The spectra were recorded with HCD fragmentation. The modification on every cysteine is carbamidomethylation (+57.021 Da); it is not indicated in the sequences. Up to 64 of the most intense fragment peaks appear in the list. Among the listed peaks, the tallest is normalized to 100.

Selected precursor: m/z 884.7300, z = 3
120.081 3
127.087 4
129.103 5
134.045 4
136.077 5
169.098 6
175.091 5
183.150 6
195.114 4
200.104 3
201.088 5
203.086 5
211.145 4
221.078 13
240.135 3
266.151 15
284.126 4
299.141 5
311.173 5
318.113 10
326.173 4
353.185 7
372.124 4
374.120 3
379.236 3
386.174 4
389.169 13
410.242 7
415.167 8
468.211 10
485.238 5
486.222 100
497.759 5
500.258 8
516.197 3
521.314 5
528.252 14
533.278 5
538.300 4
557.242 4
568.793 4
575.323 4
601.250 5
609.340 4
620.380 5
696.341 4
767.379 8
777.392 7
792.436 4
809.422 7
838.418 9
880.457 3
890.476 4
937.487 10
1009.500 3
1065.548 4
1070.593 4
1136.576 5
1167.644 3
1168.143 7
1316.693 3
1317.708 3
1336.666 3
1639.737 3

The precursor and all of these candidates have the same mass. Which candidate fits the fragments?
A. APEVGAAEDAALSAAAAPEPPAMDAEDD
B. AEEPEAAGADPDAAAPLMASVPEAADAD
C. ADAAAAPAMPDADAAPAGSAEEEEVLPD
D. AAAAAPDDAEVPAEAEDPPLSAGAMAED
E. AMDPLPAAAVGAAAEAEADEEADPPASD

The answer is E.

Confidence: 99%
Fragment matches: 134.05 [y1] | 169.10 [internal-PA] | 175.09 [a2] | 183.15 [internal-PL-CO] | 195.11 [internal-PP] | 200.10 [internal-GAA] | 201.09 [internal-AE] | 203.09 [b2] | 211.15 [internal-PL] | 221.08 [y2] | 240.14 [internal-PAA] | 266.15 [internal-PPA] | 284.13 [internal-ADP] | 311.17 [internal-PAAA] | 318.11 [b3] | 326.17 [internal-DPL] | 353.19 [internal-PPAS] | 374.12 [internal-DEE] | 379.24 [internal-PLPA] | 389.17 [y4] | 410.24 [internal-PAAAV] | 415.17 [b4] | 468.21 [y5-H2O] | 486.22 [y5] | 500.26 [a5] | 521.31 [internal-PLPAAA] | 528.25 [b5] | 601.25 [y6] | 696.34 [b7] | 767.38 [b8] | 838.42 [b9] | 937.49 [b10] | 1065.55 [b12] | 1136.58 [b13] | 1336.67 [b15]